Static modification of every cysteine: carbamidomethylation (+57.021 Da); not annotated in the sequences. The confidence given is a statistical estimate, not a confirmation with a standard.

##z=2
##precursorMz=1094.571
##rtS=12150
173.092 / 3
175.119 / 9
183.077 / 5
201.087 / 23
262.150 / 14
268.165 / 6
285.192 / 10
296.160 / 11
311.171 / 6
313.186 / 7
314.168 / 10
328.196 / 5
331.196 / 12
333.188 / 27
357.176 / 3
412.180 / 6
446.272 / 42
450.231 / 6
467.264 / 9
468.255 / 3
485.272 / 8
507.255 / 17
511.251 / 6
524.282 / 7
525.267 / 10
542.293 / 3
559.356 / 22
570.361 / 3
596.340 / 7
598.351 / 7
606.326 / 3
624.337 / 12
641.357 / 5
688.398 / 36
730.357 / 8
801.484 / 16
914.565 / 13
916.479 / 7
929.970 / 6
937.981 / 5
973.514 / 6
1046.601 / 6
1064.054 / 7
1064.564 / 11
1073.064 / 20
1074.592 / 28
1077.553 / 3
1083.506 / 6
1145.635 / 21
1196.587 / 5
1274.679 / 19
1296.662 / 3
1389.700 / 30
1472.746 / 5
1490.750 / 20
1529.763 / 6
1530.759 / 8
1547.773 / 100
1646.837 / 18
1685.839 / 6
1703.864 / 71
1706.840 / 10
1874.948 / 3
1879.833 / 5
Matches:
- EAIK[Carbamyl]GVGTDEACLIEILASR - very high, 98%
Chemical formula: C92H158N26O33S
Bonds covered: 18 of 19
From protein: Annexin A11 (ANXA11, P50995)
Marked peaks: {"y1": 175.119, "y2": 262.150, "y3": 333.188, "y4": 446.272, "y5": 559.356, "y6": 688.398, "y7": 801.484, "y8": 914.565, "y9": 1074.592, "y10": 1145.635, "y11": 1274.679, "y12": 1389.700, "y13": 1490.750, "y14": 1547.773, "y15": 1646.837, "y16": 1703.864, "y17": 1874.948, "y17++": 937.981, "b2": 201.087, "b3": 314.168, "b4": 485.272, "b5": 542.293, "b6": 641.357, "y13-H2O": 1472.746, "y14-H2O": 1529.763, "y14-NH3": 1530.759, "y16-H2O": 1685.839, "b2-H2O": 183.077, "b3-H2O": 296.160, "b4-H2O": 467.264, "b5-H2O": 524.282, "b5-NH3": 525.267, "b6-NH3": 624.337, "a2": 173.092, "internal-IK[Carbamyl]": 285.192, "internal-K[Carbamyl]GV": 328.196}

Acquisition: Source organism: Homo sapiens. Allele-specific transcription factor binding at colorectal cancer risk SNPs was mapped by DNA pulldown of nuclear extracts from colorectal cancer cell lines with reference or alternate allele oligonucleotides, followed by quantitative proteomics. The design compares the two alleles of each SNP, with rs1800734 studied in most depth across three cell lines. Protein cleavage by trypsin. Fragmentation was done with HCD.